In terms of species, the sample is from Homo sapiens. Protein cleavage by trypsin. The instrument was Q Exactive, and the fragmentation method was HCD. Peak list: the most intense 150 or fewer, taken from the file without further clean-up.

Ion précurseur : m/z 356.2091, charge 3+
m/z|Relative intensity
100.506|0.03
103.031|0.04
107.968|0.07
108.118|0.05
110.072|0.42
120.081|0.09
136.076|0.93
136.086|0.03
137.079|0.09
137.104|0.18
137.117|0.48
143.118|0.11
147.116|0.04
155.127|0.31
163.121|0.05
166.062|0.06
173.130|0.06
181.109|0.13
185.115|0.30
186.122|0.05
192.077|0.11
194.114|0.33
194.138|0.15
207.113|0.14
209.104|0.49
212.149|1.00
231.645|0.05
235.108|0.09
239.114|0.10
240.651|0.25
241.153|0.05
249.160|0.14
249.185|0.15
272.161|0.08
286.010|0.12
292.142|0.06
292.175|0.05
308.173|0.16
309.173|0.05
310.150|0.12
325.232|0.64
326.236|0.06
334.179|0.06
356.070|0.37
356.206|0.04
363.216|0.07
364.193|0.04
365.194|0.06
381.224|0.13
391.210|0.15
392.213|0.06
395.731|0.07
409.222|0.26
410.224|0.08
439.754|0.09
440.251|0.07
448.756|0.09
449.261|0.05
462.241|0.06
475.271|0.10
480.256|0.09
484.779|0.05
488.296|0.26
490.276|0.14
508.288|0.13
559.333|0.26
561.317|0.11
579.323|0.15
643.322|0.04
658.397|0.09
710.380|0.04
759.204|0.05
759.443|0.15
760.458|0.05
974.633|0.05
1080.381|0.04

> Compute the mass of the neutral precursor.
By the relation M = (m/z − 1.00728) × 3, M is 1065.605 Da.

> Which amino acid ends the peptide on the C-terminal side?
Lysine, i.e. K.

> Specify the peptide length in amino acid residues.
10 residues.

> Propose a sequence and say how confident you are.
VAHTVAYLGK(+8.01)
Posterior probability: 0.99

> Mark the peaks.
212.15 y2
136.08 immonium Y
325.23 y3
209.10 int(AH)
137.12 y1-H2O
110.07 immonium H
155.13 y1
559.33 y5
488.30 y4
409.22 b4
308.17 b3
579.32 b6
194.14 y2-H2O
759.44 y7
391.21 b4-H2O
490.28 b5-H2O
207.11 int(AY-CO)
508.29 b5
181.11 int(AH-CO)
381.22 a4
310.15 int(AHT)
143.12 a2
561.32 b6-H2O
239.11 int(HT)
475.27 y9-H2O++
235.11 int(AY)
658.40 y6
448.76 y8++
137.08 immonium Y 13C
439.75 y8-H2O++
272.16 int(TVA)
410.22 b4 13C
440.25 y8-H2O++ 13C
334.18 int(VAY)
292.14 int(AHT-H2O)
392.21 b4-H2O 13C
326.24 y3 13C
309.17 b3 13C
449.26 y8++ 13C
163.12 y3++